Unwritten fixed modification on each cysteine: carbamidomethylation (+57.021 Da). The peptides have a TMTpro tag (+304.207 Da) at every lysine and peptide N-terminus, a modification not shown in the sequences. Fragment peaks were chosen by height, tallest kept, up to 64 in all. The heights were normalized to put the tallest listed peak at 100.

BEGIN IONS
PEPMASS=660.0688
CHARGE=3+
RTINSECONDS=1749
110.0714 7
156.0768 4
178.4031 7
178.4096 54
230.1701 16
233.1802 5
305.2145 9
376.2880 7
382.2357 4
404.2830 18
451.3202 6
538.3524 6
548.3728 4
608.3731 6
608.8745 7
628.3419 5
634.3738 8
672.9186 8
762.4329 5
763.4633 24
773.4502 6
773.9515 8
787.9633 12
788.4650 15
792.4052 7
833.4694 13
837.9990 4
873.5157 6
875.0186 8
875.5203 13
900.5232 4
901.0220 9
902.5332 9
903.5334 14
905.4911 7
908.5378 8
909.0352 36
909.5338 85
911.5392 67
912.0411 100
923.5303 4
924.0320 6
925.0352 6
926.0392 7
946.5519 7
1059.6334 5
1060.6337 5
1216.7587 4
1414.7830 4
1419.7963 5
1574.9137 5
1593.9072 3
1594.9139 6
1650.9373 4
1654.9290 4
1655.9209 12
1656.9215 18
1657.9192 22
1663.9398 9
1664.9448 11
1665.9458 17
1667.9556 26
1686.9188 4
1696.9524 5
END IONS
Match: VTEQALLRPQSK
Probability correct: 99%
Chemical formula: C75[13C]14H154N20[15N]4O25
Cleavages seen: 9 of 11
Explained peaks:
- y1, 451.3202
- y2, 538.3524
- y4, 763.4633
- y4^2, 382.2357
- y9^2, 672.9186
- y11, 1574.9137
- y11^2, 787.9633
- b1, 404.2830
- b3, 634.3738
- b4, 762.4329
- b5, 833.4694
- b6, 946.5519
- b7, 1059.6334
- b8^2, 608.3731
- y5-NH3, 902.5332
- a1, 376.2880
- tag ion, 305.2145
- b8^2+i, 608.8745
- y11^2+i, 788.4650
- b7+i, 1060.6337

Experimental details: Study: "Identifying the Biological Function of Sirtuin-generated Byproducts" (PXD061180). organism=Homo sapiens. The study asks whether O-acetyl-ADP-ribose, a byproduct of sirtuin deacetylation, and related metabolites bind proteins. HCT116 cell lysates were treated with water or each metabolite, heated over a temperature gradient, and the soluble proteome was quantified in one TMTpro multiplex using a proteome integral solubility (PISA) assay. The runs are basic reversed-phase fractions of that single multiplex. The sample: strain: HCT116; material: cell lysate; extract: soluble fraction after 48-58 °C heat gradient; multiplexed treatments: water control, O-acetyl-ADP-ribose, ADP-ribose, nicotinamide, NAD, AMP (1 mM each). The peptides come from proteins digested with trypsin. Setup: Orbitrap Fusion Lumos, HCD.